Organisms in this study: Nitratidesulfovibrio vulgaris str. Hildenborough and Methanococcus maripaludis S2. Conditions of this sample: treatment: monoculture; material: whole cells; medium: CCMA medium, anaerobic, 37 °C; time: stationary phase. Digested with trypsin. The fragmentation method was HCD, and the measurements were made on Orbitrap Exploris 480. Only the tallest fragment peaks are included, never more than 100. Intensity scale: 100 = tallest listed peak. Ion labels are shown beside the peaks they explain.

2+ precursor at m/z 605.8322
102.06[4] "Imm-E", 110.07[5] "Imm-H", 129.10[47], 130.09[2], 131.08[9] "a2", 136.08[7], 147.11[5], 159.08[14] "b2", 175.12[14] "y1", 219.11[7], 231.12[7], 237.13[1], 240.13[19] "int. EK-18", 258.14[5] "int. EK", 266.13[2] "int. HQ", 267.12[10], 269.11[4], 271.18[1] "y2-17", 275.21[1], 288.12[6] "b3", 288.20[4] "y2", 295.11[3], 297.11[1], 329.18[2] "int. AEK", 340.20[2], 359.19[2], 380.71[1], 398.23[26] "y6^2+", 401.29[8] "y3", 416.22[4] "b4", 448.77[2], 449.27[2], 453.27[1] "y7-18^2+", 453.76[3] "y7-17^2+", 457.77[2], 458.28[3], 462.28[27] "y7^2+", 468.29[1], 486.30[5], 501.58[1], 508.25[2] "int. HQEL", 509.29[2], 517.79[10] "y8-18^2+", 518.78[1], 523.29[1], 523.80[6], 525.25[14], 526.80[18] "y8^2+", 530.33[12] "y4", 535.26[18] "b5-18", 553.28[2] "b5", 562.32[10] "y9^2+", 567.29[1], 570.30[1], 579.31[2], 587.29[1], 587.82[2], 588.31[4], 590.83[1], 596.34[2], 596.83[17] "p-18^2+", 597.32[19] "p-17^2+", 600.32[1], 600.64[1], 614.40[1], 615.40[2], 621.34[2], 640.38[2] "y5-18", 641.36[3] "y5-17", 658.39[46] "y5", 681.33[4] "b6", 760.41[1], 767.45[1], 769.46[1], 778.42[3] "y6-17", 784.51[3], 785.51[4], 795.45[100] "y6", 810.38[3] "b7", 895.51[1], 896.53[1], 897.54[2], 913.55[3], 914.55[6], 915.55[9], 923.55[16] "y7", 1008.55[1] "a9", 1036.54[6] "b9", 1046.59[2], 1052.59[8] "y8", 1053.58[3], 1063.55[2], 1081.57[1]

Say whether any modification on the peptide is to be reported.
No, there is none to report.

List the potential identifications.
{"SAEKHQELLR": "99%"}

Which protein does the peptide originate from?
Phosphoserine phosphatase (MMP0542, Q6LZT1, Methanococcus maripaludis), residues 168 to 177.

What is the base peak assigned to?
m/z 795.45 is due to y6, that is, the last 6 residues (HQELLR), charge 1+.

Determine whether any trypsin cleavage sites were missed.
The enzyme failed to cut after K4, giving a count of 1.